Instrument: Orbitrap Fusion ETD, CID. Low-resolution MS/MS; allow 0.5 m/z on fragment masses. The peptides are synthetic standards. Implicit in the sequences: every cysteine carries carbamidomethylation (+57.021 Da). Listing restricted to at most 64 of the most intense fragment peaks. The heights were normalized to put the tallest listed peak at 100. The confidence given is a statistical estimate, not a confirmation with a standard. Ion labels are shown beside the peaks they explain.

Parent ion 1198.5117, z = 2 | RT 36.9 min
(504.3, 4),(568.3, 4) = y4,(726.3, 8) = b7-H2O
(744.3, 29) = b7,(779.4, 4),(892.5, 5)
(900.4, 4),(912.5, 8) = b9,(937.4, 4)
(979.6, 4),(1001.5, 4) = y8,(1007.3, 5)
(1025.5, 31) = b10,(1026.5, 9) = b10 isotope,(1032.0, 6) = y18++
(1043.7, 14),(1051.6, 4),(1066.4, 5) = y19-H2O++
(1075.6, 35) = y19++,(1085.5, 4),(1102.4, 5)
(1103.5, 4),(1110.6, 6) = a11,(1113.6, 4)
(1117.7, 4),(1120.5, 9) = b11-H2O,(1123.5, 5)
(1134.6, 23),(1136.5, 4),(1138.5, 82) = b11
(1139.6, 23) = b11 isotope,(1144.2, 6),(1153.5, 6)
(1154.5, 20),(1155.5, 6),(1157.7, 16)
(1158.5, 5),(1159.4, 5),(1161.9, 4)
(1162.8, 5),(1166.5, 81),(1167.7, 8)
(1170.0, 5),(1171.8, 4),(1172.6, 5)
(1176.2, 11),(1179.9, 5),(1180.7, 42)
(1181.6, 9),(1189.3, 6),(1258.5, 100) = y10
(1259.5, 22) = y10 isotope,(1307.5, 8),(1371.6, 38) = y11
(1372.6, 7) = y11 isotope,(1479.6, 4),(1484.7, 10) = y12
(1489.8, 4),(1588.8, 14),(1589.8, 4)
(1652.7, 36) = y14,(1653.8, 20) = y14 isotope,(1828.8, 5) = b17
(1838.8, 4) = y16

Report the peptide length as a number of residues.
21 residues long.

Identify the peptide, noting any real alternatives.
MDSHSGEPALLPCGTCDM[Oxidation]VFR
ID confidence: 0.99
Alternative assignments: none

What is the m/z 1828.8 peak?
m/z 1828.8 is labelled b17, which refers to the first 17 residues (MDSHSGEPALLPCGTCD), charge 1+.

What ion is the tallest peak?
The ion observed at m/z 1258.5 is y10. It represents the last 10 residues (PCGTCDMVFR), charge 1+.

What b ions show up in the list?
b7, b9, b10, b11 and b17.